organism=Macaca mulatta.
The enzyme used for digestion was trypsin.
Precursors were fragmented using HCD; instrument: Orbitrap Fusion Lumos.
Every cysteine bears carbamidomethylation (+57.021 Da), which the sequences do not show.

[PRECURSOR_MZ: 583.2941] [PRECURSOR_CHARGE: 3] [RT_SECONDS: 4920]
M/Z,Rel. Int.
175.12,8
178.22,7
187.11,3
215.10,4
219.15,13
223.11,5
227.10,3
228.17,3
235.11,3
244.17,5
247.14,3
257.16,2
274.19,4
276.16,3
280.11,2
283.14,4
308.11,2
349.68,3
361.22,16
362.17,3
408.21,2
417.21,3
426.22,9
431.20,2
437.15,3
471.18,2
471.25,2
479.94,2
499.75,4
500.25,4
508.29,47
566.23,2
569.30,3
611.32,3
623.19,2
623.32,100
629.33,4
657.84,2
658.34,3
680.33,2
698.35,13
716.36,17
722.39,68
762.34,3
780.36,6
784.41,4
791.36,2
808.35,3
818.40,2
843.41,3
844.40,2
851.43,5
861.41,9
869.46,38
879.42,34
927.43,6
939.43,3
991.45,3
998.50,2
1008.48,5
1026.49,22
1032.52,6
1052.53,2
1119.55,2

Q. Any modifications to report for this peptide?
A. No, none.

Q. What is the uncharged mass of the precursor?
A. 1746.860 Da, calculated as (m/z − 1.00728) × 3.

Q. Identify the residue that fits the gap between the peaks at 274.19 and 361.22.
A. The spacing comes out at 87.03. That corresponds to serine (S), residue mass 87.03.

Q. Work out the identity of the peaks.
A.
175.12 y_1+
274.19 y_2+
361.22 y_3+
508.29 y_4+
623.32 y_5+
722.39 y_6+
869.46 y_7+
1032.52 y_8+
1119.55 y_9+
228.17 b_2+
471.25 b_5+
629.33 b_7+
716.36 b_8+
879.42 b_9+
1026.49 b_10+
257.16 y_2-NH3+
611.32 b_7-H2O+
698.35 b_8-H2O+
349.68 b_8-H2O++
861.41 b_9-H2O+
1008.48 b_10-H2O+
851.43 a_9+
998.50 a_10+
187.11 SV internal
215.10 VD internal
219.15 FV-CO internal
235.11 FS internal
247.14 FV internal
362.17 FVD internal

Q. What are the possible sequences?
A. VKGGEGTSYFVDFSVR
Chance of being right: 99%

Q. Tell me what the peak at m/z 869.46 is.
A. mz=869.46; ion=y_7+; description=the last 7 residues (FVDFSVR), charge 1+

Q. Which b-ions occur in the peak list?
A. b2, b5, b7, b8, b9 and b10.

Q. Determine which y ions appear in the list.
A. y1, y2, y3, y4, y5, y6, y7, y8 and y9.